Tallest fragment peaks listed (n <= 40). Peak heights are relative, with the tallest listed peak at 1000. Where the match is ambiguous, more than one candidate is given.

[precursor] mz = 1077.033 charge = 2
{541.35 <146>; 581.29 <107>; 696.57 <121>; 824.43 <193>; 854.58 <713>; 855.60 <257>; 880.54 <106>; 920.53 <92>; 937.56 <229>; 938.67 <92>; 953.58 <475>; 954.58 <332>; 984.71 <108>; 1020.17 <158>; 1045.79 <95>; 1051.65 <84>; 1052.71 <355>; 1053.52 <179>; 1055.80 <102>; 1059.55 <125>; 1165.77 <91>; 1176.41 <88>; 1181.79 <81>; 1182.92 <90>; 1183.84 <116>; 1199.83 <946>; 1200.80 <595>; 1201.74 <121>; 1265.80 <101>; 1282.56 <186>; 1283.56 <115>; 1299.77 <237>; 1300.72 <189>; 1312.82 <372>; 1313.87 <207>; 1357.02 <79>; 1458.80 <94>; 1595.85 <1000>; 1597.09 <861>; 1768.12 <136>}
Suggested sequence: NSNAGNPWLFVVGTDYALSK [99%]
Mods: none | Formula: C98H145N25O30 | Calculated mass: 2152.0589 Da | Share of listed intensity explained: 59% | Backbone bonds with an ion: 9 of 19 | Precursor neutral mass: 2152.051 Da
Explained peaks: 696.57 -> y6; 854.58 -> y8; 953.58 -> y9; 1052.71 -> y10; 1199.83 -> y11; 1312.82 -> y12; 1595.85 -> y14; 1020.17 -> y19++; 1299.77 -> b12; 1357.02 -> b13; 1181.79 -> y11-H2O; 541.35 -> b6-NH3; 824.43 -> b8-NH3; 937.56 -> b9-NH3; 938.67 -> b9-NH3 iso1; 1053.52 -> y10 iso1; 1300.72 -> b12 iso1; 1313.87 -> y12 iso1

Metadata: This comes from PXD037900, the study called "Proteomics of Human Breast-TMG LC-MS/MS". Sample conditions: organism: Homo sapiens; material: decellularized breast tissue extracellular matrix; method: nanoLC-MS/MS, LTQ-Orbitrap Elite. Protease for the digest: trypsin. Fragmentation technique: CID. MS2 resolution: low (0.5 m/z tolerance).